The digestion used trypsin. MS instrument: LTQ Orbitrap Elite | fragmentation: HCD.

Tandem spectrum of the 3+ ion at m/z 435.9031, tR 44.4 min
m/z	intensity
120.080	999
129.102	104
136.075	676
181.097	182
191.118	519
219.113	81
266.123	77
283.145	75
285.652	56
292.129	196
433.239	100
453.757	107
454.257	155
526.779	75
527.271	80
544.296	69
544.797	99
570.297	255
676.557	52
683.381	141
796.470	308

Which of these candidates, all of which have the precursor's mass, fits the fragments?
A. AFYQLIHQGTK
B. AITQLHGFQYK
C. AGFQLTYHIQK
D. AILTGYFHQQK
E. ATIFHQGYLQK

Option A: AFYQLIHQGTK. The b and y ions that match come to 7 for A, 0 for B, 0 for C, 0 for D and 3 for E.

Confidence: confident
Peak assignments:
  120.080 immonium F
  136.075 immonium Y
  191.118 a2
  796.470 y7
  570.297 y5
  292.129 YQ internal
  454.257 y8-17^2
  683.381 y6
  453.757 y8-18^2
  129.102 y1-18
  433.239 y4
  219.113 b2
  266.123 HQ internal
  544.296 y9^2
  285.652 y5^2